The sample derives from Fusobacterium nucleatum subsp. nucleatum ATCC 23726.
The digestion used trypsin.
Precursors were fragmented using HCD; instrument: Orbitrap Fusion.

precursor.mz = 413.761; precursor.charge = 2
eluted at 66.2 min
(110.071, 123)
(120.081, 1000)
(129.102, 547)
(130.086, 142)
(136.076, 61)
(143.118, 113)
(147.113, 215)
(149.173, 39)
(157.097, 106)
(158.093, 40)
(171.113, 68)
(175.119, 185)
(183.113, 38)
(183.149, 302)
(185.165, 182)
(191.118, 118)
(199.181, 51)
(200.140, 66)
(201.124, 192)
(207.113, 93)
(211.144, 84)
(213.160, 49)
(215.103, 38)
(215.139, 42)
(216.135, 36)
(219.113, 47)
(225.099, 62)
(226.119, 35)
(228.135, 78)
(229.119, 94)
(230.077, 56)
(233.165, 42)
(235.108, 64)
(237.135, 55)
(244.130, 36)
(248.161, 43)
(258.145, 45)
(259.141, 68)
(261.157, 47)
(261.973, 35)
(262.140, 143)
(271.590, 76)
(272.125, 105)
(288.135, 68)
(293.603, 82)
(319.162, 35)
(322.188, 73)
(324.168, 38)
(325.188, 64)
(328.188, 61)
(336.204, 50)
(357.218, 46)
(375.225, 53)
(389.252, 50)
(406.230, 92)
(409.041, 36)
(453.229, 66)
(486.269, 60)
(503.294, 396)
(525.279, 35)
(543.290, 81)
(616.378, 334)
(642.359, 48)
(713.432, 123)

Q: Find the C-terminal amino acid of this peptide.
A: Arginine (R).

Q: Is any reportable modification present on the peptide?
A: No, nothing to report.

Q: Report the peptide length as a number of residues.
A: It has 7 residues.

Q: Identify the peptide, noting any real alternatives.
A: LPINITR (secure)

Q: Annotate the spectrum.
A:
y4+	503.29
y5+	616.38
a2+	183.15
y1+	175.12
y6+	713.43
b2+	211.14
y2-NH3+	259.14
int PIN	325.19
y4-NH3+	486.27
y3+	389.25
y6++	357.22
y1-NH3+	158.09

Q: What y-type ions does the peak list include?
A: y1, y3, y4, y5 and y6.

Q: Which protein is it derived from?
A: dTDP-glucose 4,6-dehydratase (rfbB, D5RFF1), residues 215 to 221.